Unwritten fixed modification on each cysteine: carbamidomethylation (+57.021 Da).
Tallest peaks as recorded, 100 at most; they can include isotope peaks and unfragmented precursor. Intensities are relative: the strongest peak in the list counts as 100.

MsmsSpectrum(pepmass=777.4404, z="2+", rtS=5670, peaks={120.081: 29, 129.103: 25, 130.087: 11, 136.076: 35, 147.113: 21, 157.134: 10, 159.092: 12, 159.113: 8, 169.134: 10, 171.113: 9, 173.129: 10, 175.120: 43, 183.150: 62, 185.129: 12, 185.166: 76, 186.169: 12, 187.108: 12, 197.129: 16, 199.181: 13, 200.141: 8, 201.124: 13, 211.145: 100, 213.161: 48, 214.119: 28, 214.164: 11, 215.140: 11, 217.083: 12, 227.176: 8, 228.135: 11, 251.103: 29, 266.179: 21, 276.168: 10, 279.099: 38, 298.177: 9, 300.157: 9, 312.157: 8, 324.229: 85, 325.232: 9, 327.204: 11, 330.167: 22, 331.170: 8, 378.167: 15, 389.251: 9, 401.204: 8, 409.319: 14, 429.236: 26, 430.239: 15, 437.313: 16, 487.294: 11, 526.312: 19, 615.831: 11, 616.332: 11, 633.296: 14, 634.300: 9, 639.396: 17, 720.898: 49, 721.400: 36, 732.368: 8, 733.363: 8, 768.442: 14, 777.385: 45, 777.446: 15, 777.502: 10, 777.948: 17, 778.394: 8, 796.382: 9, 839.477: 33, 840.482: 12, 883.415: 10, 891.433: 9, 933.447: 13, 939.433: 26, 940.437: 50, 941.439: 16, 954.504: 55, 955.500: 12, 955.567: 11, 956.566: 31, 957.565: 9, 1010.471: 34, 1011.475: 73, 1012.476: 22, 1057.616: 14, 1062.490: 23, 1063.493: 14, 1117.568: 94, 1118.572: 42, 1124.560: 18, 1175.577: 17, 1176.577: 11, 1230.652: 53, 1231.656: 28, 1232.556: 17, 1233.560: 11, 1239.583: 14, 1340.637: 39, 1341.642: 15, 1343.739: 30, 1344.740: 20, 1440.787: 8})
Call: IPLLYDAEIHLTR
Posterior probability: 99%
Modified residues: none
Precursor mass error: +3.2 ppm
Bond coverage: 12 of 12
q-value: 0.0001
Organism: Homo sapiens
Precursor neutral mass: 1552.866 Da
Order not shown by the fragments: none
Assignments: 136.076 immonium Y, 175.120 y1, 183.150 a2, 211.145 b2, 276.168 y2, 324.229 b3, 325.232 b3 isotope, 389.251 y3, 409.319 a4, 437.313 b4, 487.294 internal PLLY, 526.312 y4, 615.831 y10 2+, 616.332 y10 2+ isotope, 639.396 y5, 720.898 y12 2+, 721.400 y12 2+ isotope, 768.442 y6, 777.446 parent 2+, 777.948 parent 2+ isotope, 839.477 y7, 840.482 y7 isotope, 954.504 y8, 955.500 y8 isotope, 1117.568 y9, 1118.572 y9 isotope, 1230.652 y10, 1231.656 y10 isotope, 1343.739 y11, 1344.740 y11 isotope, 1440.787 y12

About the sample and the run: Species: Homo sapiens. Experimental condition: strain: A375 melanoma cell line; material: cells; extract: streptavidin enrichment of biotinylated proteins. For digestion, trypsin was used. Run on Q Exactive, fragmented with HCD.